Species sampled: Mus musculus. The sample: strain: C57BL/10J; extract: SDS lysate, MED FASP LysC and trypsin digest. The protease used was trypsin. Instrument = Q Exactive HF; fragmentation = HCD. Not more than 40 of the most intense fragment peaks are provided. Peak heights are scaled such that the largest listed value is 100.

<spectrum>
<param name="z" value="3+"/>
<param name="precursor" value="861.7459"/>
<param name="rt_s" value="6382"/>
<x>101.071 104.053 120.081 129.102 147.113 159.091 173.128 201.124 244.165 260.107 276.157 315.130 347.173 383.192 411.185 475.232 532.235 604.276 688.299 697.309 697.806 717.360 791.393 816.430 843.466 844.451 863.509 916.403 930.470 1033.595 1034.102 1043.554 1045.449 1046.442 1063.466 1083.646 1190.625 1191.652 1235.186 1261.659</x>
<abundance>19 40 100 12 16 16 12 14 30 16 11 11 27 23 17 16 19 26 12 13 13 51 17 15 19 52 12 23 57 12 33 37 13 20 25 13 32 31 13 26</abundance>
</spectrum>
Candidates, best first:
1. QEGIATSDNFMQAFLNVLEQCPK | very high
PTMs: none
Precursor error: +0.5 ppm
Residues the ladder does not order: Q1-G3, I4-N9, M11-Q12
Peak identities: {"101.071": "a1", "104.053": "imm M", "120.081": "imm F", "129.102": "y1-18", "147.113": "y1", "244.165": "y2", "260.107": "int(MQ)", "315.130": "b3", "347.173": "y3", "411.185": "b4-17", "475.232": "y4", "604.276": "y5", "717.360": "y6", "816.430": "y7", "916.403": "b9", "930.470": "y8", "1043.554": "y9", "1045.449": "b10-18", "1046.442": "b10-17", "1063.466": "b10", "1190.625": "y10", "1261.659": "y11"}